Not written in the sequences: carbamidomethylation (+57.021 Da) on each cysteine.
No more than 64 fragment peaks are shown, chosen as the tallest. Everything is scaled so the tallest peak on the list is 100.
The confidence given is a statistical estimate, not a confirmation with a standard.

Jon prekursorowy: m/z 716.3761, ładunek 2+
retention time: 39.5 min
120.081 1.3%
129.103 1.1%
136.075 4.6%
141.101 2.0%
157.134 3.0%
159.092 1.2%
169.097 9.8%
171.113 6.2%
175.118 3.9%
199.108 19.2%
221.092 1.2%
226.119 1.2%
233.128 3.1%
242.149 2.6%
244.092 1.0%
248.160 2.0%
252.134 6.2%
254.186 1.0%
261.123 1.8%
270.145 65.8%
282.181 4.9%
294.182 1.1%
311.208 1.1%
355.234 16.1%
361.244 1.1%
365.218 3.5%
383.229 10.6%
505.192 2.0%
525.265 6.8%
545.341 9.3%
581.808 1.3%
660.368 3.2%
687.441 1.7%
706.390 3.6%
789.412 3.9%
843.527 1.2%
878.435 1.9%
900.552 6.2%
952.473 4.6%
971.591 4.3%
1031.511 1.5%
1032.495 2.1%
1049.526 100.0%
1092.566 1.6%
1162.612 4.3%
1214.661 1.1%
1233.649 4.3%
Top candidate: TPAIPYEDLSVAR (0.99)
PTMs: none | Calculated monoisotopic mass: 1430.7405 Da | Error: -2.0 ppm | From protein: D-amino acid dehydrogenase (dadA, P0A6J7) | Residues: 402-414 | Measured neutral mass: 1430.738 Da | Residues the ladder does not order: T1-P2, L9-A12
Annotated peaks:
mz,ion
1049.526,y9
270.145,b3
199.108,b2
355.234,a4
383.229,b4
169.097,PA internal
545.341,y5
525.265,y9^2+
252.134,b3-18
171.113,a2
282.181,PAI internal
952.473,y8
136.075,imm(Y)
1162.612,y10
1233.649,y11
789.412,y7
175.118,y1
365.218,b4-18
660.368,y6
233.128,PY-28 internal
242.149,a3
1032.495,y9-17
505.192,PYED internal
141.101,PA-28 internal
261.123,PY internal
1031.511,y9-18
581.808,y10^2+

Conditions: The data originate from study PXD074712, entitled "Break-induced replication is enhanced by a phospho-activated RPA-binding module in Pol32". Species in the dataset: Escherichia coli and Saccharomyces cerevisiae. The study asks whether the Pol32 subunit of DNA polymerase delta contains a phosphorylation-regulated RPA-binding module that promotes break-induced replication. Recombinant Trx-Pol32 RBM fusion protein, expressed in E. coli, was phosphorylated in vitro by different TAP-tagged yeast kinases. Phosphorylation sites were then mapped by mass spectrometry. Protein digestion was performed with trypsin. MS/MS on Orbitrap Exploris 480, fragmentation by HCD.